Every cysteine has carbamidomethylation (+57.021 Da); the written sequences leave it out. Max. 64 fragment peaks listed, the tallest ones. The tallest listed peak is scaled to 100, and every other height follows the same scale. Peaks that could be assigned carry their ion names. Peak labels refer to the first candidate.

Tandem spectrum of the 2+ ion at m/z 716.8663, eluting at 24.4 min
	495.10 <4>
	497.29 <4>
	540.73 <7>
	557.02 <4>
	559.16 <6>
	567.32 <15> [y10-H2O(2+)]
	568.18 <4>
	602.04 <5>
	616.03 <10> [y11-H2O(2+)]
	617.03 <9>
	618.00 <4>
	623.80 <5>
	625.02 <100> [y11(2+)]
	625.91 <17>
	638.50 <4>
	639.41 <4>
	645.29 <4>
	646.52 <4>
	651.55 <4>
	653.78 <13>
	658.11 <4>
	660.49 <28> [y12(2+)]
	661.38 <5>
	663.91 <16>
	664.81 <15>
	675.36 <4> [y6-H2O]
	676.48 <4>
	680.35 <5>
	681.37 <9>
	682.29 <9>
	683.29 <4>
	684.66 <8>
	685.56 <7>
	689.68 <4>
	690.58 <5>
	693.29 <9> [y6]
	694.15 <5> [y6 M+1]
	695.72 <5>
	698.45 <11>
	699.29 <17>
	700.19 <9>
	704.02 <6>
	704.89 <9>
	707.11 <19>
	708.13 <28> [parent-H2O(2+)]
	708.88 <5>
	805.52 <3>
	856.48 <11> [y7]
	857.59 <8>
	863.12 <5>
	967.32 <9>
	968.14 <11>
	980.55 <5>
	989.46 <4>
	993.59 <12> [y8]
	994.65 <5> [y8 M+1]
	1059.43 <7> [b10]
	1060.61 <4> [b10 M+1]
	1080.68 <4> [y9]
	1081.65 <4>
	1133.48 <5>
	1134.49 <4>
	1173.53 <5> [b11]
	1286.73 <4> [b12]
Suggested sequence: [+42.0106]-AAPASHYTFANLK (prob. 0.99)
Formula: C66H97N17O19
Calculated mass: 1431.7147 Da
Precursor error: +2.4 ppm
Intensity explained: 43%
Backbone bonds with an ion: 9 of 12
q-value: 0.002
Organism: Leishmania infantum
Measured neutral mass: 1431.718 Da
Order not shown by the fragments: P3-A4, T8-A10

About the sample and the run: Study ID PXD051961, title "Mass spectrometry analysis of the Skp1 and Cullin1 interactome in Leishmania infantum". The origin of the sample is Leishmania infantum. The digesting enzyme was trypsin. Mass spectrometer LTQ Orbitrap Velos, fragmentation CID. MS2 resolution: low (0.5 m/z tolerance).